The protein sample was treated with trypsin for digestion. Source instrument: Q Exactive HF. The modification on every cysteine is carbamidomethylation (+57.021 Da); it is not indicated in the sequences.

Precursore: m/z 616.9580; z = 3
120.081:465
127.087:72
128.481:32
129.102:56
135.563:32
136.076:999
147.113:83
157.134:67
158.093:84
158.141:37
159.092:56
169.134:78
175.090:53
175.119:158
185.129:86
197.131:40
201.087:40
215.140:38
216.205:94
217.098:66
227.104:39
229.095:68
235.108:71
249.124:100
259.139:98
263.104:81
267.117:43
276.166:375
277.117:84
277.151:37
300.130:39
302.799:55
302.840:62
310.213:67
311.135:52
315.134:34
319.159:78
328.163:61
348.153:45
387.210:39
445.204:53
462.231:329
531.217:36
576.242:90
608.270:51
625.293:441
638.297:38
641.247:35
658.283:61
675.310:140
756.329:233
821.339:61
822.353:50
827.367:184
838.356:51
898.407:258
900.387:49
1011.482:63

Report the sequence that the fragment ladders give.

The precursor is at m/z 616.9580, its charge is 3+, and its neutral mass is 1847.852 Da.

Reading from the C-terminal end, the y series starts at water plus a proton (19.018):
y1 175.119: +156.101 = R
y2 276.166: +101.047 = T
y 462.231: +186.065 = a gap that may be W, or A + D, or E + G (this step gives no order)
y 625.293: +163.062 = Y
y 756.329: +131.036 = M
y 827.367: +71.038 = A
y 898.407: +71.040 = A
y 1011.482: +113.075 = L/I
Interval from the last y ion to the full peptide (MH+): 837.38 = a stretch that the mass alone does not identify

b series, read from the N-terminus, beginning at a proton (1.007):
b2 277.117: +276.110 = a gap that may be E + F (this step gives no order)
b3 348.153: +71.036 = A
b5 576.242: +228.089 = a gap that may be M + P, or N + N (this step gives no order)
b6 675.310: +99.068 = V
b7 838.356: +163.046 = Y

Combined: [gap 276.110]A[gap 228.089]VYLAAMY[gap 186.065]TR. These steps give only the mass of each gap. Mass does not tell L from I, so L stands for either.

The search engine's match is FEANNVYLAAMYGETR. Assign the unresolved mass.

The gap of 276.110 is FE, calculated 276.111.
The gap of 228.089 is NN, calculated 228.086.
The gap of 186.065 is GE, calculated 186.064.
Its calculated mass is 1847.851 Da, and the precursor gives 1847.852.

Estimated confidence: almost certain, 99%
Labelled peaks:
- imm. F, 120.081
- imm. Y, 136.076
- int(LA-CO), 157.134
- y_1-NH3, 158.093
- y_1, 175.119
- int(LA), 185.129
- int(EA), 201.087
- int(NN), 229.095
- a_2, 249.124
- y_2-NH3, 259.139
- y_2, 276.166
- b_2, 277.117
- int(ANN), 300.130
- int(NNV), 328.163
- b_3, 348.153
- y_4-NH3, 445.204
- y_4, 462.231
- b_5, 576.242
- y_5-NH3, 608.270
- y_5, 625.293
- b_6-NH3, 658.283
- b_6, 675.310
- y_6, 756.329
- b_7-NH3, 821.339
- y_7, 827.367
- b_7, 838.356
- y_8, 898.407
- y_9, 1011.482